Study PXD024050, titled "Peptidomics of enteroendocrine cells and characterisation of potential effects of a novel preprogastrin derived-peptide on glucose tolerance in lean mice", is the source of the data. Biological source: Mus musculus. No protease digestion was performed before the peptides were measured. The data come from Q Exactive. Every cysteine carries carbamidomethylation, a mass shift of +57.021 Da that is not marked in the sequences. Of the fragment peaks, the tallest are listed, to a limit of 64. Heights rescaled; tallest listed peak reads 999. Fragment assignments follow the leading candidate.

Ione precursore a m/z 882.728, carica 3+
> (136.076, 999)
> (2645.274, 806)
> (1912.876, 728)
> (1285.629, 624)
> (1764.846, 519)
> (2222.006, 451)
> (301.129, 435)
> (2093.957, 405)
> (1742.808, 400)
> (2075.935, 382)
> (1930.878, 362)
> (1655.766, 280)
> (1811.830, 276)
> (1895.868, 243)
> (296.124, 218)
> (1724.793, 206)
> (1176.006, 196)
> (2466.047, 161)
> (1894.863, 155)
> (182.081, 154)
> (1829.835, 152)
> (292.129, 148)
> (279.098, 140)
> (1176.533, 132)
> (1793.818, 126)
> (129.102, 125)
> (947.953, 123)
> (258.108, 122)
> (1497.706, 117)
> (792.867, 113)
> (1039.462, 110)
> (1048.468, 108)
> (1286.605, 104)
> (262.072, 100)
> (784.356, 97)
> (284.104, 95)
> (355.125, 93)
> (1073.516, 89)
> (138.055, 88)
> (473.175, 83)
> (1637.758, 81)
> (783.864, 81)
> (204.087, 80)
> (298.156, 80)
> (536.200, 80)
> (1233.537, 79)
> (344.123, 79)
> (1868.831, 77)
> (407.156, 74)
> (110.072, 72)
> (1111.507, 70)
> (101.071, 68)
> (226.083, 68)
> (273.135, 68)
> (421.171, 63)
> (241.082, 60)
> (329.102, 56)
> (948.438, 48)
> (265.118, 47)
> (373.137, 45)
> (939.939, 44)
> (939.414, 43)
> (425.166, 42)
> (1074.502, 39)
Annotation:
- y1+, 182.081
- y2+, 296.124
- y3+, 425.166
- b2+, 301.129
- b4+, 473.175
- b12+, 1285.629
- b14+, 1497.706
- b15++, 792.867
- b16+, 1655.766
- b17+, 1742.808
- b18+, 1829.835
- b19+, 1930.878
- b20+, 2093.957
- b21+, 2222.006
- b21++, 1111.507
- y2-NH3+, 279.098
- y3-H2O+, 407.156
- y4-NH3+, 536.200
- y23-NH3++, 1233.537
- b15-H2O++, 783.864
- b15-NH3++, 784.356
- b16-H2O+, 1637.758
- b17-H2O+, 1724.793
- b18-H2O+, 1811.830
- b19-H2O+, 1912.876
- b20-H2O+, 2075.935
- a2+, 273.135
- QE internal, 258.108
- TY internal, 265.118
- YQ internal, 292.129
- YQE internal, 421.171
- immonium Q, 101.071
- immonium H, 110.072
- immonium Y, 136.076
Sequence: YHGDSVARLGTQPDSASSTYQENY [0.99]
Intensity explained: 65%; Bond coverage: 13 of 23; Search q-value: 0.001; From protein: Methylcrotonoyl-CoA carboxylase beta chain, mitochondrial (Mccc2, Q3ULD5); Protein positions: 23-46; Taxon: Mus musculus; Neutral mass: 2645.162 Da